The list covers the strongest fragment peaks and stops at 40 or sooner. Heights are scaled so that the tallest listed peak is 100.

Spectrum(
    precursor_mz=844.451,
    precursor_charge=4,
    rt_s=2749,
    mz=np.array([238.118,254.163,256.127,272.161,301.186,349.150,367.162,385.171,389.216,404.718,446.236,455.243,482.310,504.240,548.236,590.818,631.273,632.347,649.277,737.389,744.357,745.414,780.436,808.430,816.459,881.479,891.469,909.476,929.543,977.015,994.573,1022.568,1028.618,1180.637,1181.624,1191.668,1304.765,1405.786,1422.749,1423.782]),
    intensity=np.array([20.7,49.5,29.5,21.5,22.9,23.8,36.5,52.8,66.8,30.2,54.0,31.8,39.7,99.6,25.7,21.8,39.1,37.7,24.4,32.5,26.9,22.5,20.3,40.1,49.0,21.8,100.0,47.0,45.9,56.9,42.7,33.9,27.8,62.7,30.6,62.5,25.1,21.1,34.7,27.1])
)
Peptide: PRPGVTEATITGLEPGTEYTIYVIALKN(deam)NQK (prob. 0.70); or PRPGVTEATITGLEPGTEYTIYVIALKNN(deam)QK (prob. 0.15); or PRPGVTEATITGLEPGTEYTIYVIALKNNQ(deam)K (prob. 0.10)
Source protein: Fibronectin (FN1, P02751); Location: 2042-2072; Taxon: Homo sapiens
Annotation under the best match: int. PGT-18 = 238.118 | b2 = 254.163 | int. PGT = 256.127 | int. ITG = 272.161 | int. EPGT = 385.171 | y3 = 389.216 | b8^2 = 404.718 | b9-18^2 = 446.236 | b9^2 = 455.243 | y4 = 504.240 | int. PGTEY = 548.236 | b12^2 = 590.818 | y5 = 632.347 | b7 = 737.389 | y6 = 745.414 | a8 = 780.436 | b8 = 808.430 | y7 = 816.459 | a9 = 881.479 | b9-18 = 891.469 | b9 = 909.476 | y8 = 929.543 | y17^2 = 977.015 | a10 = 994.573 | b10 = 1022.568 | y9 = 1028.618 | b12 = 1180.637 | y10 = 1191.668 | y11 = 1304.765 | y12 = 1405.786 | b14 = 1422.749

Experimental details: Biological source: Homo sapiens. The protein sample was treated with trypsin for digestion. Fragmentation type: HCD.